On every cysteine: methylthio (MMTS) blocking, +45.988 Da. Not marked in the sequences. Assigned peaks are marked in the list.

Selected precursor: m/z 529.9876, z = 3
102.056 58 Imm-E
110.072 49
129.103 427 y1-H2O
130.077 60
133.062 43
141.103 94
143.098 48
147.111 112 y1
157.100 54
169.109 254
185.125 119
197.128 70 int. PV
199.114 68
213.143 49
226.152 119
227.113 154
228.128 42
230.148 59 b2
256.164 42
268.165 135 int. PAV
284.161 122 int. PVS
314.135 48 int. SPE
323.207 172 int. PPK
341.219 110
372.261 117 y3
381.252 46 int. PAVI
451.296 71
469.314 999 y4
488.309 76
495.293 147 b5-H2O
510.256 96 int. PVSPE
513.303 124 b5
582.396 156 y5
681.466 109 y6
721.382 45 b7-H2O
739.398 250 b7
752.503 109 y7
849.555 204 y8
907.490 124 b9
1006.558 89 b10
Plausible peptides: {"KTPVSPEPAVIPPKK": 0.99}
Mods: none; Molecular formula: C74H126N18O20; Theoretical neutral mass: 1586.9396 Da; Precursor mass error: +0.9 ppm; Backbone bonds with an ion: 9 of 14; Precursor neutral mass: 1586.941 Da; Residues the ladder does not order: K1-T2, P3-S5, P6-E7, P13-K14

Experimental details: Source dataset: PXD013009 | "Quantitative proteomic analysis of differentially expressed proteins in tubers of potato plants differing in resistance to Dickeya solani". The sample analysed here came from Solanum tuberosum. Recorded for this sample: material: tuber tissue. The protease used was trypsin. Recorded on Q Exactive.